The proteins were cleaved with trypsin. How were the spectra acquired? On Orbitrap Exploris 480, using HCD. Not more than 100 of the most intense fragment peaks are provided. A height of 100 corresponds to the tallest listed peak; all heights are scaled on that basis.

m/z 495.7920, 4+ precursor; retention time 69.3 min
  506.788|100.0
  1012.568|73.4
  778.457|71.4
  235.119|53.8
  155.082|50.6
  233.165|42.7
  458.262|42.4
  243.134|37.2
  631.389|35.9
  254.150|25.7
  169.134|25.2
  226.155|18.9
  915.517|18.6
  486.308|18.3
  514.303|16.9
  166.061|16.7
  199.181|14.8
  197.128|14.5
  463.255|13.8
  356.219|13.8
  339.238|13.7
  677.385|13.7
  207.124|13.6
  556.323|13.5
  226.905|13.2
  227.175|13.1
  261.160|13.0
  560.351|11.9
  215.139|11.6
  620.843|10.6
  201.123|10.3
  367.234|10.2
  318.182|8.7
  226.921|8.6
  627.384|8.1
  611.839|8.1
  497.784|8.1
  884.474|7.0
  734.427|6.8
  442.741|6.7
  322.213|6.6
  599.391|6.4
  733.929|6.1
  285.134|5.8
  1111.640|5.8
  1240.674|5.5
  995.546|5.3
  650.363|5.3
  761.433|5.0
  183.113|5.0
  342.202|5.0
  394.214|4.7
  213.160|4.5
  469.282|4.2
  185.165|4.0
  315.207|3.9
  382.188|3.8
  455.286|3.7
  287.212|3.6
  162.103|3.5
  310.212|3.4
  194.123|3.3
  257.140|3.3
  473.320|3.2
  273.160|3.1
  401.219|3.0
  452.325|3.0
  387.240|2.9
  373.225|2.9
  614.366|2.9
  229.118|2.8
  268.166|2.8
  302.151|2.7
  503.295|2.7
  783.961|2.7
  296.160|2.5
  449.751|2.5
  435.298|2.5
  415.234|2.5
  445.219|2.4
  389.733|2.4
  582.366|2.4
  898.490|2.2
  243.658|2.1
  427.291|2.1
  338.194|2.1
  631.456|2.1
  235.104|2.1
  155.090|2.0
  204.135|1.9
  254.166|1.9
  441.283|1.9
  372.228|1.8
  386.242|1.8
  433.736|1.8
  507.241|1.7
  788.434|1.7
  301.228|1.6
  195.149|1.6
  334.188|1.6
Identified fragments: no ion series assigned
Candidate: unknown
Measured neutral mass: 1979.139 Da